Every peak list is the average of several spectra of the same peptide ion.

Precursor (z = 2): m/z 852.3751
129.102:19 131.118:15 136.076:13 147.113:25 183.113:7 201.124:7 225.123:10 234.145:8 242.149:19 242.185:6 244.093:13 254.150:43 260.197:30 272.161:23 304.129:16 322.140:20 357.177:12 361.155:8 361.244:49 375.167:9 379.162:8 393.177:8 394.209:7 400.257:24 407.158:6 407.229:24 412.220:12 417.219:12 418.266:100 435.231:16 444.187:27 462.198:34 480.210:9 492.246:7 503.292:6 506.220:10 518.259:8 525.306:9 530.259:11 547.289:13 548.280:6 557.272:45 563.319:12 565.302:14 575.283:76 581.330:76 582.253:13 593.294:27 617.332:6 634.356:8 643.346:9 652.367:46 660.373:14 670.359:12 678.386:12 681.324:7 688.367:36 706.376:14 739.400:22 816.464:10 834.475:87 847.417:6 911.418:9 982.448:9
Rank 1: IQDADY(+15.99)ATEVS(+15.99)NMSK (90%)
PTMs: oxidation on Y6 and oxidation on S11
Molecular formula: C69H110N18O30S
Intensity explained: 14%
Bond coverage: 8 of 14
Protein: Flagellin (fliC, P04949)
Stretches of unproven order: I1-Q2, A4-Y6, T8-E9, S11-M13
Peak labels: 129.102 (y1-H2O); 136.076 (imm. Y); 147.113 (y1); 225.123 (b2-NH3); 234.145 (y2); 242.149 (b2); 357.177 (b3); 462.198 (y4-NH3); 582.253 (y5); 681.324 (y6); 911.418 (y8); 982.448 (y9)

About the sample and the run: This sample is of Escherichia coli origin. The spectra were recorded with HCD fragmentation.